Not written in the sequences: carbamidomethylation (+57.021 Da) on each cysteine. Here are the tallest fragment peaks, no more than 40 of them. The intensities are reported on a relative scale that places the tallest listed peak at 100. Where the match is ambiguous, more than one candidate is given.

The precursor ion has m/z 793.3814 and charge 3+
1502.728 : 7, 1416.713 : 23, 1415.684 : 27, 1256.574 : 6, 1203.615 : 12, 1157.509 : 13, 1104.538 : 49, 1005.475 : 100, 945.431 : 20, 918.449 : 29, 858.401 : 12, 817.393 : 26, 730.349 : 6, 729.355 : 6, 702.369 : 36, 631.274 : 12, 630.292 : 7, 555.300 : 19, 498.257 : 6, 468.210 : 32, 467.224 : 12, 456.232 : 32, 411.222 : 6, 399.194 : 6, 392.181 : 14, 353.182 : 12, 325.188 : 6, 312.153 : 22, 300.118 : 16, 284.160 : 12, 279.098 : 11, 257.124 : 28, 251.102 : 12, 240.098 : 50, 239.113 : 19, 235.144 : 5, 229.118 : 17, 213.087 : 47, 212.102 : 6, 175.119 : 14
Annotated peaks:
175.119 y1 +R
456.232 y4 +GSH
555.300 y5 +V
702.369 y6 +F
817.393 y7 +D
918.449 y8 +T
1005.475 y9 +S
1104.538 y10 +V
1203.615 y11 +V
1415.684 y13 +PD
1502.728 y14 +S
257.124 b2 +QQ
239.113 b2-H2O
240.098 b2-NH3
353.182 b3-NH3
467.224 b4-H2O
468.210 b4-NH3
630.292 b5-H2O
631.274 b5-NH3
729.355 b6-H2O
730.349 b6-NH3
858.401 b7-H2O
945.431 b8-H2O
1157.509 b10-H2O
1256.574 b11-H2O
213.087 int PD
229.118 int ID
251.102 int DY-CO
279.098 int DY
300.118 int SPD
312.153 int PDV
392.181 int IDY
411.222 int PDVV
498.257 int PDVVS
Peptide: QQIDYVESPDVVSTDFVGSHR (confidence 99%)
Chemical formula: C103H156N28O37; Precursor mass error: +1.6 ppm; Matched intensity: 93%; Bonds covered: 12 of 20; Order not shown by the fragments: I3-E7, P9-D10, G18-H20

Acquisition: Origin (species): Microbacterium sp. Sample details: strain: Viu2A. Proteins were cut into peptides with trypsin. Mass spectrometer used: Q Exactive HF.